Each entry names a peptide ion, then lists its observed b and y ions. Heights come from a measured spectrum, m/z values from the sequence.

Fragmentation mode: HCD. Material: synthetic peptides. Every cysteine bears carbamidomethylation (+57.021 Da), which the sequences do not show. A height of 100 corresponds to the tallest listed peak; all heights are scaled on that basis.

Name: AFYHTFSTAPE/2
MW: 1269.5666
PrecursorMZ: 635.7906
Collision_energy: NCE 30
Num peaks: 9
148.060 1 y1+
245.113 100 y2+
316.150 3 y3+
519.235 4 b4+
620.283 7 b5+
767.351 4 b6+
854.383 3 b7+
955.431 2 b8+
1026.468 5 b9+

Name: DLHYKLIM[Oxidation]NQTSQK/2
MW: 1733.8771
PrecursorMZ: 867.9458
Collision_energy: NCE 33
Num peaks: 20
147.113 5 y1+
275.171 8 y2+
362.203 21 y3+
366.177 100 b3+
463.251 12 y4+
529.241 24 b4+
636.824 7 b10++
657.336 16 b5+
685.361 5 y11++
705.353 12 y6+
753.890 14 y12++
770.420 14 b6+
810.432 11 y13++
852.388 12 y7+
883.504 19 b7+
965.472 15 y8+
1030.539 4 b8+
1078.556 24 y9+
1206.651 24 y10+
1369.714 13 y11+

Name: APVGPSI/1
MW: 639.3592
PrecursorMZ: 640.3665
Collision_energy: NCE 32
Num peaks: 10
169.097 47 b2+
219.134 16 y2+
268.166 16 b3+
316.187 94 y3+
325.187 41 b4+
373.208 100 y4+
422.240 8 b5+
472.277 8 y5+
509.272 9 b6+
569.329 63 y6+